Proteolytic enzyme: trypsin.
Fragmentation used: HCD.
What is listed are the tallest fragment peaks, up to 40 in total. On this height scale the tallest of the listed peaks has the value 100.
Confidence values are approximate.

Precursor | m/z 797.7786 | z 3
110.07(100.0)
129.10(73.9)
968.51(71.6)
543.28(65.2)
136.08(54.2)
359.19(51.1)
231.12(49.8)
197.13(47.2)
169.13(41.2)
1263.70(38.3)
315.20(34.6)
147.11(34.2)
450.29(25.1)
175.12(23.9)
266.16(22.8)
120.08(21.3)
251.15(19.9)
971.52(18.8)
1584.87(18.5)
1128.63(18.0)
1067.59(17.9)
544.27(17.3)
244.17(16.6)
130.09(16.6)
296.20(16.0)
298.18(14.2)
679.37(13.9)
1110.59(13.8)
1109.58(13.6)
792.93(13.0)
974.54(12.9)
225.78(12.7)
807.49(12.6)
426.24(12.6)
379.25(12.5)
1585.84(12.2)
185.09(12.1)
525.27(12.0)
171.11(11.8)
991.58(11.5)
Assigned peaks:
m/z 147.11: y1 +K
m/z 359.19: y3 +PD
m/z 543.28: y5 +PS
m/z 968.51: y10
m/z 1263.70: y13 +PVV
m/z 792.93: y16++ +PSH
m/z 971.52: y19++ +PFL
m/z 266.16: b2 +KH
m/z 379.25: b3 +L
m/z 450.29: b4 +A
m/z 807.49: b7 +PFL
m/z 991.58: b9 +PS
m/z 1128.63: b10 +H
m/z 129.10: y1-H2O
m/z 130.09: y1-NH3
m/z 525.27: y5-H2O
m/z 974.54: b9-NH3
m/z 169.13: int PV-CO
m/z 171.11: int GI
m/z 185.09: int PS
m/z 197.13: int PV
m/z 251.15: int HL
m/z 296.20: int PVV
m/z 298.18: int LPS
m/z 426.24: int PTGGI
m/z 110.07: imm. H
m/z 120.08: imm. F
Likeliest peptide: KHLAPFLPSHPVVPTGGIPSPDK (99%)
Modified residues: none; Formula: C112H175N29O29; Precursor error: +1.2 ppm; Bonds covered: 10 of 22; Precursor neutral mass: 2390.314 Da; Order taken from the database: K1-H2, P5-L7, P8-S9, P11-V13, P14-I18, P19-S20, P21-D22